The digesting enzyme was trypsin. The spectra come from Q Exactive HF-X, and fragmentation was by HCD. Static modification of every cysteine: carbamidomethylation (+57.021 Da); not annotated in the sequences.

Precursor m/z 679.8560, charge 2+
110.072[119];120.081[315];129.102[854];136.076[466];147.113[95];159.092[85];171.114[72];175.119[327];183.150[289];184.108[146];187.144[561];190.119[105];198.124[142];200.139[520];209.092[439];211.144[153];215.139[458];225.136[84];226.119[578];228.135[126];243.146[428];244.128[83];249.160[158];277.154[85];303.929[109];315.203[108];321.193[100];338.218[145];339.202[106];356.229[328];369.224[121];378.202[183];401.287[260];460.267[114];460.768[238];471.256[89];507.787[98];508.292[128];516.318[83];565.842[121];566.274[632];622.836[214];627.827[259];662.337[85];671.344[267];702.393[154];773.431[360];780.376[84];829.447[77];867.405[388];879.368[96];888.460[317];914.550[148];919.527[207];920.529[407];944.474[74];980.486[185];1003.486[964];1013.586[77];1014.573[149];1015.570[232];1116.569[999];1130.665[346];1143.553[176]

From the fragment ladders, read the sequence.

With m/z 679.8560 and charge 2+, the precursor has a neutral mass of 1357.697 Da.

y ladder from the C-terminus, baseline water + proton = 19.018:
y1 175.119: +156.101 = R
y3 401.287: +226.168 = tentatively L/I + L/I
y4 516.318: +115.031 = D
y5 702.393: +186.075 = W
y6 773.431: +71.038 = A
y7 888.460: +115.029 = D
y8 1003.486: +115.026 = D
y9 1116.569: +113.083 = L/I
Last y -> MH+ (whole peptide): 242.14 = a mass that would fit E + L/I, or K + N

Beginning at a proton (1.007), read the b ions from the N-terminus:
b2 243.146: +242.139 = a mass that would fit E + L/I, or K + N
b3 356.229: +113.083 = L/I
b4 471.256: +115.027 = D

Reading, N- to C-terminus: [242.139 Da]LDDAWD[226.168 Da]R (unresolved stretches are given as masses). Leu and Ile weigh the same, so both are written L.

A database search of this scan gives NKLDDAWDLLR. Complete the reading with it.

Gap 242.139 -> NK (242.138)
Gap 226.168 -> LL (226.168)
Its calculated mass is 1357.699 Da, and the precursor gives 1357.697.

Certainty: 99%
Fragment annotation:
Imm-W: 159.092
y1: 175.119
b2-H2O: 225.136
b2-NH3: 226.119
b2: 243.146
b3-H2O: 338.218
b3-NH3: 339.202
b3: 356.229
y3: 401.287
b4: 471.256
y4: 516.318
y10++: 622.836
prec-NH3++: 671.344
y5: 702.393
y6: 773.431
y7: 888.460
y8: 1003.486
y9: 1116.569